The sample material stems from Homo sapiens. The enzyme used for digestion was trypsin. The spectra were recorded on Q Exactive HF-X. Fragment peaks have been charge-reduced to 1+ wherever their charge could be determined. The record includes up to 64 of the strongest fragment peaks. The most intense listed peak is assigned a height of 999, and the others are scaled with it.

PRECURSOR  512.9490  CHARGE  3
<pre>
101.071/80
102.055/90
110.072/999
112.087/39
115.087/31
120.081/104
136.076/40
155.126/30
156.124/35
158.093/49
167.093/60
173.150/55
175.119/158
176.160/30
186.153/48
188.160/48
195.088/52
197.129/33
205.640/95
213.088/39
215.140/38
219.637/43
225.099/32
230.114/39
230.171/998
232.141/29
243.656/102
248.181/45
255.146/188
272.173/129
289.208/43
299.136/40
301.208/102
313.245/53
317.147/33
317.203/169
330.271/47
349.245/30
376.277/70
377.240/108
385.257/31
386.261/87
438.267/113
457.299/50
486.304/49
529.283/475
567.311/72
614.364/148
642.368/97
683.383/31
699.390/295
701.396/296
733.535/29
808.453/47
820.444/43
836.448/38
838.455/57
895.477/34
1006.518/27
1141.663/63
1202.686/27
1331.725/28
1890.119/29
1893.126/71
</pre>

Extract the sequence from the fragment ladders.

With a charge of 3+, the precursor at m/z 512.9490 amounts to 1535.825 Da as a neutral molecule.

The y ions, taken from the C-terminus, build up from water plus a proton (19.018):
y1 175.119: +156.101 = R
y2 272.173: +97.054 = P
y3 385.257: +113.084 = L/I
y5 614.364: +229.107 = tentatively Q + T, order unknown
y6 701.396: +87.032 = S
y7 838.455: +137.059 = H
y8 895.477: +57.022 = G
Delta mass, final y ion to intact peptide (MH+): 641.36 = a gap (residues unknown)

b ions read from the N-terminal end; the starting point is a proton (1.007):
b1 317.203: +316.196 = S with the terminal +229.16
b3 529.283: +212.080 = tentatively D + P, order unknown
b4 642.368: +113.085 = L/I
b5 699.390: +57.022 = G
b6 836.448: +137.058 = H

Result: (+229.16)-S<gap 212.080>LGHS<gap 229.107>LPR, incomplete where a mass is shown. Mass does not tell L from I, so L stands for either.

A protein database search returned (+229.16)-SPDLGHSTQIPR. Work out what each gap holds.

- PD: calculated 212.080, observed 212.080
- TQ: calculated 229.106, observed 229.107
Calculated mass 1535.826 Da; observed 1535.825 Da.

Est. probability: 0.99
Labelled peaks: imm. Q 101.071 | imm. H 110.072 | imm. R-NH3 112.087 | y1-NH3 158.093 | GH-CO internal 167.093 | y1 175.119 | GH internal 195.088 | PD internal 213.088 | HS internal 225.099 | TQ internal 230.114 | whole tag 230.171 | y2-NH3 255.146 | y2 272.173 | a1 289.208 | STQ-H2O internal 299.136 | STQ internal 317.147 | b1 317.203 | y3 385.257 | a2 386.261 | b3 529.283 | y5 614.364 | b4 642.368 | y6-H2O 683.383 | b5 699.390 | y6 701.396 | a6 808.453 | y7-H2O 820.444 | b6 836.448 | y7 838.455 | y8 895.477 | b8-H2O 1006.518